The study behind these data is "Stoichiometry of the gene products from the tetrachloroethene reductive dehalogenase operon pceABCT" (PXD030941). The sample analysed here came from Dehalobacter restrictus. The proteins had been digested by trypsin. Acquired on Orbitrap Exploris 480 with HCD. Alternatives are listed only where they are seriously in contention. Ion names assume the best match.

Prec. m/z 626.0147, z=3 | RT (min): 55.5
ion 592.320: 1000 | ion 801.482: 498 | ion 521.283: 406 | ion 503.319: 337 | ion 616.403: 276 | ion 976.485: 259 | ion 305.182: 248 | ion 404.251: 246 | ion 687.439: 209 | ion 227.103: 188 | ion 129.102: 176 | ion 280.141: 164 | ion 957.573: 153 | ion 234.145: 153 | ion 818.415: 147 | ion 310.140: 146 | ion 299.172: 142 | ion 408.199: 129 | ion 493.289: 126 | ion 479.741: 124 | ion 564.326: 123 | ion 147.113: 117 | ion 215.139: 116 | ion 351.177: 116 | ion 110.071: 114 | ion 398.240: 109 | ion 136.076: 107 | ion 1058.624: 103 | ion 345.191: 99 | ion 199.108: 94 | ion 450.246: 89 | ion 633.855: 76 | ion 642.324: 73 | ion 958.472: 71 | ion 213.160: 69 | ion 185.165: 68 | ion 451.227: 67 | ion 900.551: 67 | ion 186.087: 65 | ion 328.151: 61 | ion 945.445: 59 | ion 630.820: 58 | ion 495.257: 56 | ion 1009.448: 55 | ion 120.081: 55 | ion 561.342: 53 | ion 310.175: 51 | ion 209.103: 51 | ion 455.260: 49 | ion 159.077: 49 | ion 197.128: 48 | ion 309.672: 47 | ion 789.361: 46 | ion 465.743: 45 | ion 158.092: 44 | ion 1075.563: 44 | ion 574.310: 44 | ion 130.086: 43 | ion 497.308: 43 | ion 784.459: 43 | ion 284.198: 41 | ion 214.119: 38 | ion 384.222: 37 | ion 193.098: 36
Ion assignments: 147.113 = y1 | 234.145 = y2 | 305.182 = y3 | 404.251 = y4 | 503.319 = y5 | 616.403 = y6 | 687.439 = y7 | 801.482 = y8 | 900.551 = y9 | 957.573 = y10 | 1058.624 = y11 | 280.141 = b3 | 351.177 = b4 | 408.199 = b5 | 521.283 = b6 | 592.320 = b7 | 345.191 = b8^2 | 818.415 = b9 | 976.485 = b11 | 1075.563 = b12 | 630.820 = b14^2 | 129.102 = y1-H2O | 130.086 = y1-NH3 | 784.459 = y8-NH3 | 633.855 = y13-H2O^2 | 574.310 = b7-H2O | 451.227 = b10-H2O^2 | 958.472 = b11-H2O | 479.741 = b11-H2O^2 | 493.289 = a6 | 564.326 = a7 | 158.092 = internal-NA-CO | 159.077 = internal-TG | 185.165 = internal-IV-CO | 186.087 = internal-NA | 199.108 = internal-PE-CO | 209.103 = internal-AH | 213.160 = internal-IV | 214.119 = internal-VN | 227.103 = internal-PE | 284.198 = internal-AIV | 299.172 = internal-NAI | 310.140 = internal-PET-H2O | 328.151 = internal-PET | 398.240 = internal-VNAI | 110.071 = Imm-H
Peptide: AAHAGLAPETGVNAIVVASK (confidence 99%)
Cleavages seen: 17 of 19
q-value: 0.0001
From protein: M20/M25/M40 family metallo-hydrolase (GQ588_01350, A0A857DDU2)
Location: 188-207
Probably mixed in: EIGYM[+15.9949]FGQYK (2+, m/z 626.29): 310.175 = y2 | 495.257 = y4 | 642.324 = y5 | 789.361 = y6 | 1009.448 = y8